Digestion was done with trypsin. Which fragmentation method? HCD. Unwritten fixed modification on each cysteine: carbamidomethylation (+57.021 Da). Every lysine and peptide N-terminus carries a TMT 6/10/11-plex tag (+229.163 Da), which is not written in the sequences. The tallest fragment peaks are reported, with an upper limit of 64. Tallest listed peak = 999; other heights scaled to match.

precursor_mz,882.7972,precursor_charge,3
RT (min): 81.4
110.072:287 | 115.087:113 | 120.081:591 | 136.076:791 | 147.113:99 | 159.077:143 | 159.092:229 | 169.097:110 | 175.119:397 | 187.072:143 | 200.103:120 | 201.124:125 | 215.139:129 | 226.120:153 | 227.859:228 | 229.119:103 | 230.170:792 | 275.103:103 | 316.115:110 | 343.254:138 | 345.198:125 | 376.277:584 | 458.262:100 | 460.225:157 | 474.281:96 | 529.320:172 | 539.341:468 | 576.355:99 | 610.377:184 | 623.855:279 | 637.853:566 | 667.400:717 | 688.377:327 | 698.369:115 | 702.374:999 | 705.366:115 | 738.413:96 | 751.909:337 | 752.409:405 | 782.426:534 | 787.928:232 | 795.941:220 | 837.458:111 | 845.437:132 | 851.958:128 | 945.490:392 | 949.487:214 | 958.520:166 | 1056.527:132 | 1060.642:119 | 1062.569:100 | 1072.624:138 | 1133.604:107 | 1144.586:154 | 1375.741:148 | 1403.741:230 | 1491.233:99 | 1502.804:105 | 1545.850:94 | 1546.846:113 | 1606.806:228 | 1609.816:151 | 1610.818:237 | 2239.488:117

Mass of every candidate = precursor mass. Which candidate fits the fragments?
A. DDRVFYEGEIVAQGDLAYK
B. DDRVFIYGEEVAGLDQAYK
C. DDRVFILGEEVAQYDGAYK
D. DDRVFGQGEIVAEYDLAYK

C, which is DDRVFILGEEVAQYDGAYK. Matched b and y ion counts: 5 for A, 5 for B, 14 for C and 5 for D.

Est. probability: 99%
Fragment ions: imm(F) 120.081 | imm(Y) 136.076 | internal GE-CO 159.077 | internal GE 187.072 | internal AQ 200.103 | internal EV-CO 201.124 | internal EV 229.119 | cleaved tag 230.170 | internal GEE 316.115 | b1 345.198 | y1 376.277 | b2 460.225 | y2 539.341 | y3 610.377 | b9^2 637.853 | y4 667.400 | b4-NH3 698.369 | b10^2 702.374 | b11^2 751.909 | b11^2 M+1 752.409 | y5 782.426 | b5-NH3 845.437 | y6 945.490 | b6-NH3 958.520 | y7-NH3 1056.527 | y8 1144.586 | a10 1375.741 | b10 1403.741 | b11 1502.804